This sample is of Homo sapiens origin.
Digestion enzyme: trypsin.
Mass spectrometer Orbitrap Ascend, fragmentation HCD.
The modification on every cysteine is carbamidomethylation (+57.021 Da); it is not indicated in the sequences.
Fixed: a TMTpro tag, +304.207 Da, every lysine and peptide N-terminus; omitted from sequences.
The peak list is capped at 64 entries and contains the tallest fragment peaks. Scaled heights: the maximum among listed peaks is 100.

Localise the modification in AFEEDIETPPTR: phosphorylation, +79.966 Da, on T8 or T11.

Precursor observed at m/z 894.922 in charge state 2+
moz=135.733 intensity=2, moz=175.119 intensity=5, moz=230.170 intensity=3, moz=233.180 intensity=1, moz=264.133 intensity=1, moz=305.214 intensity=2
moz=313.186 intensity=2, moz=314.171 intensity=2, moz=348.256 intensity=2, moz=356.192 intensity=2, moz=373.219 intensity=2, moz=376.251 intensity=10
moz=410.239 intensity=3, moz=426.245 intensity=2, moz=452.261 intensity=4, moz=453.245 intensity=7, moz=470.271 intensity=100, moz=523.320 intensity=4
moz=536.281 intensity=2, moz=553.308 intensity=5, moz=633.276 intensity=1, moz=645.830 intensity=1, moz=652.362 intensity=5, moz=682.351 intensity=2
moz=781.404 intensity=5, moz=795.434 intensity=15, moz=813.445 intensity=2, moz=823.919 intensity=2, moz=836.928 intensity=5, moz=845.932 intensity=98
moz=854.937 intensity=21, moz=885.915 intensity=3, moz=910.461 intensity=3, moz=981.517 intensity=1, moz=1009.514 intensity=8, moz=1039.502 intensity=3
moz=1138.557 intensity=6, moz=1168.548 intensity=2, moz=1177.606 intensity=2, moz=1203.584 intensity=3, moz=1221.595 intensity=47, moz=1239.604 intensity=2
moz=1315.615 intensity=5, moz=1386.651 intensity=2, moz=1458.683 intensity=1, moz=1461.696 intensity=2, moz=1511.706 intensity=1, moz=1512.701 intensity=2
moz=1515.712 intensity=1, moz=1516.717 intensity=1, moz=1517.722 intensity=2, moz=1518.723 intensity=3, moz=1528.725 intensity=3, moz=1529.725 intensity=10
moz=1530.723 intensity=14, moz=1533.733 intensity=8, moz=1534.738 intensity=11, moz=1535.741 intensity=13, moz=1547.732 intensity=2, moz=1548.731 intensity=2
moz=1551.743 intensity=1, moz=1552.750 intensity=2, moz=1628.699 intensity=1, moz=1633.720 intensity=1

T8 is the modified position, so the peptide reads AFEEDIET[Phospho]PPTR. When tested against y3 at 373.219 and y4 at 470.271, the placement at T8 holds and the placement at T11 does not.

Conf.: 99%
Ions assigned:
* 175.119 = y1
* 305.214 = whole tag
* 348.256 = a1
* 356.192 = y3-NH3
* 373.219 = y3
* 376.251 = b1
* 452.261 = y4-H2O
* 453.245 = y4-NH3
* 470.271 = y4
* 523.320 = b2
* 553.308 = y5-H3PO4
* 633.276 = y5-H2O
* 652.362 = b3
* 682.351 = y6-H3PO4
* 781.404 = b4
* 795.434 = y7-H3PO4
* 845.932 = precursor-H3PO4 2+
* 885.915 = precursor-H2O 2+
* 910.461 = y8-H3PO4
* 981.517 = a6
* 1009.514 = b6
* 1039.502 = y9-H3PO4
* 1138.557 = b7
* 1168.548 = y10-H3PO4
* 1221.595 = b8-H3PO4
* 1315.615 = y11-H3PO4